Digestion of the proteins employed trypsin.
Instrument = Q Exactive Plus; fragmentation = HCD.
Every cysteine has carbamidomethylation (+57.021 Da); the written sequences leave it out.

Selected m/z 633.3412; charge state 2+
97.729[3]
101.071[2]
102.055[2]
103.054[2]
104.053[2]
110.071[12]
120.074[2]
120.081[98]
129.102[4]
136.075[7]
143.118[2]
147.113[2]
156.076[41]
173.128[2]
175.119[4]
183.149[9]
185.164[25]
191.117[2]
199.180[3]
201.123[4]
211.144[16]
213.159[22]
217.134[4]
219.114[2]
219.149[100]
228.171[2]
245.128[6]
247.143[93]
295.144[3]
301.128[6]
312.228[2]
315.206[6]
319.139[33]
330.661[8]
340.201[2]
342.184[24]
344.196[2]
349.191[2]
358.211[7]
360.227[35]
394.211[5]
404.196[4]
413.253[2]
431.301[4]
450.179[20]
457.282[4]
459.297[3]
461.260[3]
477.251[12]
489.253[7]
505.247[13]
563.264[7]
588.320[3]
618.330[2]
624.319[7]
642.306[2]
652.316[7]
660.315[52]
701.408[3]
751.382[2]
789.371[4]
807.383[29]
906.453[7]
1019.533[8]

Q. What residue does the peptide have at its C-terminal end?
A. H, histidine.

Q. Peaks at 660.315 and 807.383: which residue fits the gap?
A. The residue matching the gap of 147.068 is phenylalanine (F), residue mass 147.068.

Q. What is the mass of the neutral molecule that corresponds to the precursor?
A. 1264.668 Da. Working: subtract the proton mass 1.00728 from the m/z, then multiply by 2.

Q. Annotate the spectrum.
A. 156.08: y1 | 319.14: y2 | 450.18: y3 | 563.26: y4 | 660.32: y5 | 330.66: y5^2 | 807.38: y6 | 404.20: y6^2 | 906.45: y7 | 1019.53: y8 | 247.14: b2 | 360.23: b3 | 459.30: b4 | 301.13: y2-H2O | 219.15: a2 | 431.30: a4 | 183.15: PL-CO internal | 185.16: VL-CO internal | 211.14: PL internal | 213.16: VL internal | 217.13: FP-CO internal | 245.13: FP internal | 312.23: VLV internal | 342.18: PLM internal | 344.20: VFP internal | 358.21: FPL internal | 457.28: LVFP internal | 489.25: FPLM internal | 505.25: PLMY internal | 104.05: immonium M | 110.07: immonium H | 120.08: immonium F | 136.08: immonium Y

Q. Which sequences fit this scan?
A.
1. FVLVFPLMYH, confident, 99%

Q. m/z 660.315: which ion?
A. m/z 660.315 is due to y5, that is, the last 5 residues (PLMYH), charge 1+.